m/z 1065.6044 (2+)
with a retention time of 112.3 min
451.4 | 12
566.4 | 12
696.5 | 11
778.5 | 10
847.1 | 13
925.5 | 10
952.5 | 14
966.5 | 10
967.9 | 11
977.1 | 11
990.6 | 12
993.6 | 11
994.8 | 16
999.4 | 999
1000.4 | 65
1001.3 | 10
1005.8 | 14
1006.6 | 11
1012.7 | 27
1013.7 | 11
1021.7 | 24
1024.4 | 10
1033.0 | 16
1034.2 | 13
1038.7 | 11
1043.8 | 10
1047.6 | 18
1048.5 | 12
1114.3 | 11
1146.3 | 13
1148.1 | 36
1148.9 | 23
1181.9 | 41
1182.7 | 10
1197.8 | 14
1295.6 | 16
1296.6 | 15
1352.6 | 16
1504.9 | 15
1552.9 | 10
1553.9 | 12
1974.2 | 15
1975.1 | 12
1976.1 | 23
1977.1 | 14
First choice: (tmtpro)-SSVSGIVATVFGATGFLGR - strong, 90%
PTMs: a TMTpro tag on the N-terminus
Chemical formula: C90[13C]7H157N23[15N]2O28
Monoisotopic mass: 2129.1805 Da
Matched intensity: 0%
Bonds covered: 0 of 18
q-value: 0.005
Protein: NADH dehydrogenase [ubiquinone] 1 alpha subcomplex subunit 9, mitochondrial (NDUFA9, Q16795)
Location: 49-67
Organism: Homo sapiens
Residues the ladder does not order: S1-R19
Ion assignments: no assignments

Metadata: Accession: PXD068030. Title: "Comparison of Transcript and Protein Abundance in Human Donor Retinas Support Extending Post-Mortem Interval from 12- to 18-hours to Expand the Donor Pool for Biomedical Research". Sample from Homo sapiens. enzyme=trypsin. Spectra from Orbitrap Eclipse, fragmentation method CID. Low-resolution MS/MS; allow 0.5 m/z on fragment masses.